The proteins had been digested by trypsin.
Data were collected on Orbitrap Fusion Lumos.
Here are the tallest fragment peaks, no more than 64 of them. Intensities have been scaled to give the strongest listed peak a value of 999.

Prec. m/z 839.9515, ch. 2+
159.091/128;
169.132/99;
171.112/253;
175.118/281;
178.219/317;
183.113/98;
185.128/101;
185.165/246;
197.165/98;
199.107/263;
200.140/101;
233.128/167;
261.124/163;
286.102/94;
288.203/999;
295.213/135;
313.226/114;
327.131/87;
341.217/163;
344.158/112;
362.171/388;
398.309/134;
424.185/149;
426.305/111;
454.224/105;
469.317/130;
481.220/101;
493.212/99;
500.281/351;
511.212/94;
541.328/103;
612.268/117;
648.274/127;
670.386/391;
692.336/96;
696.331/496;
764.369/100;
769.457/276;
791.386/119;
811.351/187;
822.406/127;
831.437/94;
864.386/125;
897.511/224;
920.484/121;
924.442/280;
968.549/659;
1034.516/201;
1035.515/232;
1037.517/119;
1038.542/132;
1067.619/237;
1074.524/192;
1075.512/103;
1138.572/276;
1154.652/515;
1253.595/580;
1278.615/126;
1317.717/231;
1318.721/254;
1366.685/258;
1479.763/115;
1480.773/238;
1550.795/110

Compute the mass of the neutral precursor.
1677.888 Da, found by subtracting 1.00728 from the m/z and multiplying the difference by 2.

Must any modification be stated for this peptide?
No modifications to list.

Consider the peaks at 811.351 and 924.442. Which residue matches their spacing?
A difference of 113.091 is observed; it matches leucine or isoleucine (L/I), residue mass 113.084.

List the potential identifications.
KALIDTLLDGYETAR (prob. 0.99)

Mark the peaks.
175.12 -> y1, 183.11 -> b2-NH3, 200.14 -> b2, 295.21 -> b3-H2O, 313.23 -> b3, 398.31 -> a4, 426.31 -> b4, 541.33 -> b5, 696.33 -> y6, 811.35 -> y7, 831.44 -> precursor-NH3²⁺, 924.44 -> y8, 1037.52 -> y9, 1138.57 -> y10, 1253.60 -> y11, 1366.69 -> y12, 1479.76 -> y13, 1550.80 -> y14

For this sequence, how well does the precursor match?
Theoretical m/z = 839.9542, thus error = -3.2 ppm.